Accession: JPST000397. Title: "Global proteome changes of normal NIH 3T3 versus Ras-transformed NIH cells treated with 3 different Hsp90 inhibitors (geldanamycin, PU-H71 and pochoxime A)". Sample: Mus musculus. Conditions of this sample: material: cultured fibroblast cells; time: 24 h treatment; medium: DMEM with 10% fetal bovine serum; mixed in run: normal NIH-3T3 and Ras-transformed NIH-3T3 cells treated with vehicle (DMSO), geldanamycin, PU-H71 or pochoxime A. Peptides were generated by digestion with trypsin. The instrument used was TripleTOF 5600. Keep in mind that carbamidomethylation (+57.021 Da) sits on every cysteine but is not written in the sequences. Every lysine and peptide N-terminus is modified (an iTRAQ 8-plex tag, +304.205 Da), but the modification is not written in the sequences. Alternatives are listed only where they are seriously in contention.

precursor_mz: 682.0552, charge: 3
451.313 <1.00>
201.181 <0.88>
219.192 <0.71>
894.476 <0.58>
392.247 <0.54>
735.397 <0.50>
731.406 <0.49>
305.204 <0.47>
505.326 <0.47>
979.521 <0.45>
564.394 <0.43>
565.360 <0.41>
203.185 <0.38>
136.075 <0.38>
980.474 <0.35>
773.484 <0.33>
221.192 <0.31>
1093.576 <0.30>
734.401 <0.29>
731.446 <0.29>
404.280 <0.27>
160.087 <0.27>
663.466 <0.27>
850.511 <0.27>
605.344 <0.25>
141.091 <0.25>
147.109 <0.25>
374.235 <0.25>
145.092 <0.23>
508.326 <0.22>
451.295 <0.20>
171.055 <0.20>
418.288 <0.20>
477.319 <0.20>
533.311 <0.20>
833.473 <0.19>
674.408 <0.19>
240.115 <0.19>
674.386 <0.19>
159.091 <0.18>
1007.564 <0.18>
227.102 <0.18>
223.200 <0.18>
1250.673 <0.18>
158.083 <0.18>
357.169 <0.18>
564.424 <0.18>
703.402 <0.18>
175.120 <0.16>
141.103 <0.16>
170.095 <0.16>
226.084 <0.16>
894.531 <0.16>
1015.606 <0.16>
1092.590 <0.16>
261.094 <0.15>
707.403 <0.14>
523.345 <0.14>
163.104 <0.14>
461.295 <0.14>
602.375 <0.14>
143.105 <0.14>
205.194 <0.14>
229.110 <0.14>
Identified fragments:
imm Y 136.075
b1 392.247
y1 451.313
b2 505.326
y2 564.394
b3 602.375
y3 663.466
b4 731.406
b5 894.476
b6 1007.564
b8 1250.673
Ranked matches:
  SLPEYLENMVIK 0.99
Modifications: only the fixed ones
Theoretical neutral mass: 2043.1536 Da
Bond coverage: 10 of 11
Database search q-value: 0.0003
Protein: THO complex subunit 1 (Thoc1, Q8R3N6)
Protein positions: 517-528
Taxon: Mus musculus
Observed mass: 2043.144 Da